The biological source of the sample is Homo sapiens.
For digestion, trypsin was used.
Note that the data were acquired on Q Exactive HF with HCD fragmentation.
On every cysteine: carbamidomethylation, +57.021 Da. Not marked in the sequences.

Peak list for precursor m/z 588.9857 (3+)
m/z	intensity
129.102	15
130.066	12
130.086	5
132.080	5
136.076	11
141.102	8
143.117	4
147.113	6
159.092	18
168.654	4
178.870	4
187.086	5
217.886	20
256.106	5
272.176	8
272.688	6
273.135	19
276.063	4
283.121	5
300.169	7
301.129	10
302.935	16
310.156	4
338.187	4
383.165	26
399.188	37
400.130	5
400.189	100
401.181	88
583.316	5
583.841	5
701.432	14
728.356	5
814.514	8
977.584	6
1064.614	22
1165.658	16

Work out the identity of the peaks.
147.113 -> y1 +K; 701.432 -> y6; 814.514 -> y7 +I; 977.584 -> y8 +Y; 1064.614 -> y9 +S; 1165.658 -> y10 +T; 301.129 -> b2 +NW; 129.102 -> y1-H2O; 130.086 -> y1-NH3; 283.121 -> b2-H2O; 273.135 -> a2; 583.316 -> precursor-NH3(3+); 136.076 -> Imm-Y; 159.092 -> Imm-W

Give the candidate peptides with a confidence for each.
NWIWTSYIINQAKK
Estimated confidence: 99%
Also possible: none close